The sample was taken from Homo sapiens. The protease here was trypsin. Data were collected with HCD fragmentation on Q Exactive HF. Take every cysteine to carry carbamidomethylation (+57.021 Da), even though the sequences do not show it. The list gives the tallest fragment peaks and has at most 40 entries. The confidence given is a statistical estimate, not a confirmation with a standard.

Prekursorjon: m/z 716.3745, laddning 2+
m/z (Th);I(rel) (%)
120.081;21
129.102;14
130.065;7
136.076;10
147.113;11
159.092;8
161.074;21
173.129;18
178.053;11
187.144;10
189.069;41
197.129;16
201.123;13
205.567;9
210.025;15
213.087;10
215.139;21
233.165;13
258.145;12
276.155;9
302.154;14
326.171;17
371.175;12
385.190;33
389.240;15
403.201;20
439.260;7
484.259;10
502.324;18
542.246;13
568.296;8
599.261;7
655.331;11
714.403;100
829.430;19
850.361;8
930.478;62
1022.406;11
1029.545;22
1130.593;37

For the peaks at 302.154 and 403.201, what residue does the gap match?
A difference of 101.047 is observed; it matches threonine (T), residue mass 101.048.

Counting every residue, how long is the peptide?
Its length is 13 residues.

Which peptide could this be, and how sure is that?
{"GMITVTDPDLIEK": "99%"}

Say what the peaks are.
y6 at 714.403; y8 at 930.478; b2 at 189.069; y10 at 1130.593; b4-H2O at 385.190; y9 at 1029.545; internal-IT at 215.139; a2 at 161.074; b4 at 403.201; y7 at 829.430; y4 at 502.324; internal-TV-CO at 173.129; internal-PDL at 326.171; internal-IT-H2O at 197.129; y3 at 389.240; b3 at 302.154; y1-H2O at 129.102; internal-TV at 201.123; y2-H2O at 258.145; y1 at 147.113; internal-IT-CO at 187.144; b5-H2O at 484.259; internal-DP at 213.087; y2 at 276.155; internal-PDLIE at 568.296

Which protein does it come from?
Ubiquitin-like modifier-activating enzyme 6 (UBA6, A0AVT1), residues 491 to 503.

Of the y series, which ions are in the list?
y1, y2, y3, y4, y6, y7, y8, y9 and y10.

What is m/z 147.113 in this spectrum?
The identity of the m/z 147.113 peak is y1: the last residue (K), charge 1+.